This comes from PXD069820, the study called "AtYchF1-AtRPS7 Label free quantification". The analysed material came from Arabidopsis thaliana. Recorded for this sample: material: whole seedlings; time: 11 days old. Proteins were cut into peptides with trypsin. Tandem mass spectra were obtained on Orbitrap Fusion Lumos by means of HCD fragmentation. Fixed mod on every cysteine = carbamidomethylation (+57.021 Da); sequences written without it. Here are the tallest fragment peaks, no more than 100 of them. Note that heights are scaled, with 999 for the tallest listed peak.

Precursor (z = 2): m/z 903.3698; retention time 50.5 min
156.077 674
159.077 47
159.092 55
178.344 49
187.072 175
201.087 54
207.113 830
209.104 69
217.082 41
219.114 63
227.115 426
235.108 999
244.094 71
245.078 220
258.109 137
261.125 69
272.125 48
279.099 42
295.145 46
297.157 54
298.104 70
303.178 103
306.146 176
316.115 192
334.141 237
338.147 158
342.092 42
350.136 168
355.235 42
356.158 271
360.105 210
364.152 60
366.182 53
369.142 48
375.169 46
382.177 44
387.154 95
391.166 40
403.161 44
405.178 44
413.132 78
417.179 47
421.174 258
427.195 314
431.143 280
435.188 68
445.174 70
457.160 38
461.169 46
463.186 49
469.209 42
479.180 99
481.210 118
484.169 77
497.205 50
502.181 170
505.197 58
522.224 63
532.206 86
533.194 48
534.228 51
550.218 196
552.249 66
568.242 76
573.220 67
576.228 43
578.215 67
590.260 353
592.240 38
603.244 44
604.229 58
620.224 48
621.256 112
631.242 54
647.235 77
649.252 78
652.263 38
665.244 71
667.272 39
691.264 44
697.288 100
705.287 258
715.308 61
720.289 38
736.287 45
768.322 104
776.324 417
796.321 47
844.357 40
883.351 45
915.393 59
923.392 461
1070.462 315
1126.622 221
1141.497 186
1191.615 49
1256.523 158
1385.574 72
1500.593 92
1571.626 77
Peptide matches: {"YAADEDAFFADYAEAH": "high"}
Modifications: none
Error: +1.9 ppm
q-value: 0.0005
Measured neutral mass: 1804.725 Da
Residues the ladder does not order: Y1-A2
Labelled peaks:
156.077,y1
227.115,y2
356.158,y3
427.195,y4
590.260,y5
705.287,y6
776.324,y7
923.392,y8
1070.462,y9
1141.497,y10
1256.523,y11
1385.574,y12
1500.593,y13
1571.626,y14
235.108,b2
306.146,b3
421.174,b4
550.218,b5
665.244,b6
736.287,b7
883.351,b8
209.104,y2-H2O
338.147,y3-H2O
403.161,b4-H2O
532.206,b5-H2O
647.235,b6-H2O
207.113,a2
522.224,a5
159.077,int. AD-CO
187.072,int. AD
201.087,int. AE
217.082,int. DE-CO
219.114,int. AF
245.078,int. DE
258.109,int. AAD
272.125,int. AEA
279.099,int. DY
295.145,int. FF
298.104,int. ADE-H2O
316.115,int. ADE
334.141,int. DAF
342.092,int. DED-H2O
350.136,int. ADY
360.105,int. DED
364.152,int. YAE
366.182,int. AFF
387.154,int. AADE
431.143,int. ADED
435.188,int. YAEA
463.186,int. EDAF
479.180,int. DYAE
481.210,int. DAFF
497.205,int. FADY